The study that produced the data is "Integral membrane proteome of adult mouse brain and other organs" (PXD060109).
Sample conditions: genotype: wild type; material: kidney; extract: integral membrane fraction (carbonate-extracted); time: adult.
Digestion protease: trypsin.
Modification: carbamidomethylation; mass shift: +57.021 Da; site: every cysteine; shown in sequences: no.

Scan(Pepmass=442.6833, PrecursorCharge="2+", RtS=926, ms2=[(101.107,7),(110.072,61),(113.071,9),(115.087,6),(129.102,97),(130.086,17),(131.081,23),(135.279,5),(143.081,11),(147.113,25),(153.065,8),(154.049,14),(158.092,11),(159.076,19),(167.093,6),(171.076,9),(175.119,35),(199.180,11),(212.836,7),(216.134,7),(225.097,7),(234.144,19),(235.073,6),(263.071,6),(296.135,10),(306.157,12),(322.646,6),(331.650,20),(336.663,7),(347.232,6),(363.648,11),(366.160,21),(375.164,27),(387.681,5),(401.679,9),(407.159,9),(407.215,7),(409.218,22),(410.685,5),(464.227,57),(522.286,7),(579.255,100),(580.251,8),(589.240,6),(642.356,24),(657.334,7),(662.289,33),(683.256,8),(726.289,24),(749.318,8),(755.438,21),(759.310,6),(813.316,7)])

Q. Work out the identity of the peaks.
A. 175.119: y(1) +R; 306.157: y(2) +M; 464.227: y(4) +GT; 579.255: y(5) +D; 726.289: y(6) +M[+15.9949]; 363.648: y(6)++; 813.316: y(7) +S; 407.159: y(7)++; 159.076: b(2) +AS; 158.092: y(1)-NH3; 662.289: y(6)-CH4SO; 331.650: y(6)-CH4SO++; 749.318: y(7)-CH4SO; 375.164: y(7)-CH4SO++; 131.081: a(2); 410.685: parent-CH4SO++

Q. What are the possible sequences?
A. ASM[+15.9949]DGTMR
ID confidence: secure

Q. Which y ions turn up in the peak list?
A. y1, y2, y4, y5, y6 and y7.

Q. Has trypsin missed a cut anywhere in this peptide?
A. None were missed.